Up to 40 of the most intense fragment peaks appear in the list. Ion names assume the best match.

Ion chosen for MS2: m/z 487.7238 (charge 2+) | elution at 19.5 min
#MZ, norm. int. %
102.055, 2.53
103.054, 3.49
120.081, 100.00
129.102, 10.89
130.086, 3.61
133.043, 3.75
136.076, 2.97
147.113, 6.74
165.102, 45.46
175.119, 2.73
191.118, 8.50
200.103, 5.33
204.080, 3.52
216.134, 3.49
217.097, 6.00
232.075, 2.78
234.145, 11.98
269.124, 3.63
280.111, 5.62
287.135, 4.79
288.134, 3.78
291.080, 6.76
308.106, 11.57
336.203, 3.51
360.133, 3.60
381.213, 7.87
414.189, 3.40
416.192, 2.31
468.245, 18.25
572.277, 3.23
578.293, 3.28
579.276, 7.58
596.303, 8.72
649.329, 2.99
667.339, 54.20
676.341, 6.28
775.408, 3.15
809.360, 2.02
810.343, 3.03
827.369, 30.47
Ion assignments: y1 +K at 147.11, y2 +S at 234.15, y3 +F at 381.21, y4 +S at 468.25, y5 +Q at 596.30, y6 +A at 667.34, y7 +C[Carbamidomethyl] at 827.37, y7(2+) at 414.19, b2 +FC[Carbamidomethyl] at 308.11, y1-18 at 129.10, y1-17 at 130.09, y2-18 at 216.13, y5-18 at 578.29, y5-17 at 579.28, y6-18 at 649.33, y7-18 at 809.36, y7-17 at 810.34, a2 at 280.11, internal AQ at 200.10, internal C[Carbamidomethyl]A-28 at 204.08, internal C[Carbamidomethyl]A at 232.08, internal AQS-18 at 269.12, internal AQS at 287.14, internal C[Carbamidomethyl]AQ at 360.13, F immonium at 120.08, C(cam) immonium at 133.04
Likeliest peptide: FC[Carbamidomethyl]AQSFSK 99%
Modifications: carbamidomethylation on C2 | Error: +0.3 ppm | Share of listed intensity explained: 76% | Backbone bonds with an ion: 7 of 7 | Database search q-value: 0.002 | Protein match: Aspartate aminotransferase, cytoplasmic (GOT1, P17174) | Location: 252-259 | Neutral mass: 973.433 Da | Cleavage: one end was not made by the enzyme

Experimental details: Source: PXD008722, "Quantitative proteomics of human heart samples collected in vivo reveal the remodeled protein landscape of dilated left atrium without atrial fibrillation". The sample under study is from Homo sapiens. Conditions of this sample: material: right atrium biopsy; clinical group: mitral valve regurgitation; fraction: 5. Digestion: trypsin. Mass spectrometer Q Exactive, fragmentation HCD.